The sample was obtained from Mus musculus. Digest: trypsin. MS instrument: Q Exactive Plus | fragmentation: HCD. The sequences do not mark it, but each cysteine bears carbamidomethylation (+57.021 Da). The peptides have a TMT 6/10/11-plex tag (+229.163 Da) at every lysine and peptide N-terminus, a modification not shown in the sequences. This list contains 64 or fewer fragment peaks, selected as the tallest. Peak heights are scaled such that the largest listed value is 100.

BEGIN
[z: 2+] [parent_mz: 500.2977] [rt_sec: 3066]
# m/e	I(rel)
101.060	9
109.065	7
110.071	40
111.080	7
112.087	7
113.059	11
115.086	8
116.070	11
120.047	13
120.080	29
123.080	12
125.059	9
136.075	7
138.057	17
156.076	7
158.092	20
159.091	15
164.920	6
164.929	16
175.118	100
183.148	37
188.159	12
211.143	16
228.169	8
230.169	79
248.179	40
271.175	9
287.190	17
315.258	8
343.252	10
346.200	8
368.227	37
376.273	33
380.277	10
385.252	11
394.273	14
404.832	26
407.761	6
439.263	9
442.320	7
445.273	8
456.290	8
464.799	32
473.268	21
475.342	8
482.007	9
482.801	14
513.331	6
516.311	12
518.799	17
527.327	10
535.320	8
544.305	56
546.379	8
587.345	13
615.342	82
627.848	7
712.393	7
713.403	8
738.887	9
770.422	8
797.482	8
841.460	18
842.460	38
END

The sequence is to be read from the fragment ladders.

Precursor m/z 500.2977 at 2+ works out to 998.581 Da neutral mass.

y ladder, starting at 19.018 for water plus a proton, read from the C-terminus:
y1 175.118: +156.100 = R
y3 385.252: +210.134 = tentatively L/I + P, order unknown
y4 456.290: +71.038 = A
y5 527.327: +71.037 = A
y6 713.403: +186.076 = W
Final y -> MH+: 286.19 = G with the terminal +229.16

b series, N-terminal end first, starting from the mass of a proton (1.007):
b1 287.190: +286.183 = G with the terminal +229.16
b2 473.268: +186.078 = W
b3 544.305: +71.037 = A
b4 615.342: +71.037 = A
b5 712.393: +97.051 = P
What remains between the final b ion and the whole peptide (MH+, less water)? 269.18 = tentatively L/I + R, order unknown

b 712.393 plus y 175.118 differs from the neutral mass plus two protons by 113.08 = L/I

The matched peptide is GWAAPIR, calculated mass 998.586 Da. The steps do not tell L from I, so the letters chosen there are not shown by the ladders.

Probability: 99%
Fragment assignments: y1 = 175.118 | y3 = 385.252 | y4 = 456.290 | y5 = 527.327 | y6 = 713.403 | b1 = 287.190 | b2 = 473.268 | b3 = 544.305 | b4 = 615.342 | b5 = 712.393 | y1-NH3 = 158.092 | y2-NH3 = 271.175 | y3-NH3 = 368.227 | y4-NH3 = 439.263 | a2 = 445.273 | a3 = 516.311 | a4 = 587.345 | R-NH3 immonium = 112.087 | W immonium = 159.091 | cleaved tag = 230.169